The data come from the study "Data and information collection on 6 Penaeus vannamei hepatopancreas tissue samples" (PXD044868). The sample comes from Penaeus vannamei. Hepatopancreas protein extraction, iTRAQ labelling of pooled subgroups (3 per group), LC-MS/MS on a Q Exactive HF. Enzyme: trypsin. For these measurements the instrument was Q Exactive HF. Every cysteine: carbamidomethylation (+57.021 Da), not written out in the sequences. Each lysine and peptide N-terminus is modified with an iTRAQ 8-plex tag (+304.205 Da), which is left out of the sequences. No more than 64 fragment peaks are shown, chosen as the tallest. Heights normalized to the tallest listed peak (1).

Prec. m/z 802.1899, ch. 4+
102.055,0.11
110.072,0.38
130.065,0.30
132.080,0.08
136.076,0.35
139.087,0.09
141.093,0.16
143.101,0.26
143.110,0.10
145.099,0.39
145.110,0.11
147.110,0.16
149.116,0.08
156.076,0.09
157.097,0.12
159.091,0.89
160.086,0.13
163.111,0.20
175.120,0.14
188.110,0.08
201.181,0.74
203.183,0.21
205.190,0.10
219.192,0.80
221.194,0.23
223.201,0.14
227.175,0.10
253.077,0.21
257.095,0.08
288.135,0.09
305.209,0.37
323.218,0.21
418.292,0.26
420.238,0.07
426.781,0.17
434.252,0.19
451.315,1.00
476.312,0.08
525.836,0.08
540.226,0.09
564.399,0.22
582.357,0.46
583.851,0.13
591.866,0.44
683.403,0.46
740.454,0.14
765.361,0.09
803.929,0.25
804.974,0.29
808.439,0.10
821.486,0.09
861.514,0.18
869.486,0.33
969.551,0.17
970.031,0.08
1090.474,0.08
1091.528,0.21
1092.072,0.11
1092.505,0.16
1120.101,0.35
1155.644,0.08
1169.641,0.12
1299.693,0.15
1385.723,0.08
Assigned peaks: 102.055 is immonium E, 159.091 is immonium W, 418.292 is b1, 451.315 is y1, 582.357 is y2, 591.866 is b6^2+, 683.403 is y3, 740.454 is b9^2+, 804.974 is b10^2+, 861.514 is b11^2+, 869.486 is y4, 969.551 is b13^2+, 1385.723 is y20-H2O^2+
Plausible peptides:
* LGSTSKPTVELSEENGVWTMK (high)
Modifications: only the fixed ones
Calculated mass: 3204.7468 Da
Mass error: -5.1 ppm
Explained intensity: 34%
Cleavages seen: 10 of 20
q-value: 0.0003
Precursor neutral mass: 3204.730 Da
Residues whose order the peaks leave open: G2-K6, P7-V9, S12-E13, E14-V17